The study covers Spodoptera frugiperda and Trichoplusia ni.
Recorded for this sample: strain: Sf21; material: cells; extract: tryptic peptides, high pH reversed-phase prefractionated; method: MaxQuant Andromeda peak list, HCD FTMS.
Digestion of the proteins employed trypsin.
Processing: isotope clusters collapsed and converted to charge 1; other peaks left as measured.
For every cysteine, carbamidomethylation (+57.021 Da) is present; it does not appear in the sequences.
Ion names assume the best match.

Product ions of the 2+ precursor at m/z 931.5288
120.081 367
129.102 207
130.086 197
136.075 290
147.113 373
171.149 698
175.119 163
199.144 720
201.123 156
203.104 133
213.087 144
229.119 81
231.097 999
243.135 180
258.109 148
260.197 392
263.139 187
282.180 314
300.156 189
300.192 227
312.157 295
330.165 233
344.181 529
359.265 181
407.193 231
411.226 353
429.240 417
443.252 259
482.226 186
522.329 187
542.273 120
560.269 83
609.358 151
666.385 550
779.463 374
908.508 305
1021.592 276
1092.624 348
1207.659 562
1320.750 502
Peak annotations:
147.113,y1+
260.197,y2+
359.265,y3+
522.329,y4+
609.358,y5+
666.385,y6+
779.463,y7+
908.508,y8+
1021.592,y9+
1092.624,y10+
1207.659,y11+
1320.750,y12+
199.144,b2+
300.192,b3+
429.240,b4+
129.102,y1-H2O+
130.086,y1-NH3+
282.180,b3-H2O+
411.226,b4-H2O+
171.149,a2+
201.123,int(VT)
203.104,int(TE-CO)
213.087,int(TE-H2O)
229.119,int(LD)
231.097,int(TE)
243.135,int(EI)
263.139,int(YV)
300.156,int(LDA)
312.157,int(VTE-H2O)
330.165,int(VTE)
344.181,int(TEI)
407.193,int(GSYV)
443.252,int(VTEI)
136.075,immonium Y
Possible peptides:
  VVTEILDALEIGSYVLK, 99%
Chemical formula: C86H144N18O27
Theoretical neutral mass: 1861.0448 Da
Explained intensity: 91%
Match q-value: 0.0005
Measured neutral mass: 1861.043 Da
Order not fixed by the main ion series: none